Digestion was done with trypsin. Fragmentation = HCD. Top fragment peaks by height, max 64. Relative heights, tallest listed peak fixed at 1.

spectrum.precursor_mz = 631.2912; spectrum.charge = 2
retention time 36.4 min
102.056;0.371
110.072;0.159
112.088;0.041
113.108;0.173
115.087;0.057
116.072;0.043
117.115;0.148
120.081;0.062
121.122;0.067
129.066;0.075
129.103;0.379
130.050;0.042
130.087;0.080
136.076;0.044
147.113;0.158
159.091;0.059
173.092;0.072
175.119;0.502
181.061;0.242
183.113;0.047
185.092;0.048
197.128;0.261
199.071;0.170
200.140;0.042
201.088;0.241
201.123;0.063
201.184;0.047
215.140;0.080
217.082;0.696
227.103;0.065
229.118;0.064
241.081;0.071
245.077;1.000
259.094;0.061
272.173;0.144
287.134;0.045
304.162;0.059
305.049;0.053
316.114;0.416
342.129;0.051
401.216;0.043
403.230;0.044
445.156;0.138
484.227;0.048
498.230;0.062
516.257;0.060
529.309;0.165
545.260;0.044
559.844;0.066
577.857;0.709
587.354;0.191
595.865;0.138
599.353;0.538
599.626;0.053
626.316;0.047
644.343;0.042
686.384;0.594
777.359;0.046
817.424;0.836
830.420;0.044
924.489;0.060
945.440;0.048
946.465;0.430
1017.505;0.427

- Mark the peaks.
  102.056 immonium E, 112.088 immonium R-NH3, 173.092 internal EA-CO, 175.119 y1, 185.092 internal SP, 197.128 internal PV, 201.088 internal EA, 201.123 internal VE-CO, 217.082 a2, 229.118 internal VE, 245.077 b2, 287.134 y2-NH3, 304.162 y2, 316.114 b3, 403.230 y3, 445.156 b4, 599.353 y5, 686.384 y6, 817.424 y7, 946.465 y8, 1017.505 y9

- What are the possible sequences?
  DEAEMSPVVER, almost certain, 99%

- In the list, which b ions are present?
  b2, b3 and b4.

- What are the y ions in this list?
  y1, y2, y3, y5, y6, y7, y8 and y9.

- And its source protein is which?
  Paralemmin-3 (PALM3, A6NDB9), residues 415 to 425.

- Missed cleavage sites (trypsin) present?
  No, none.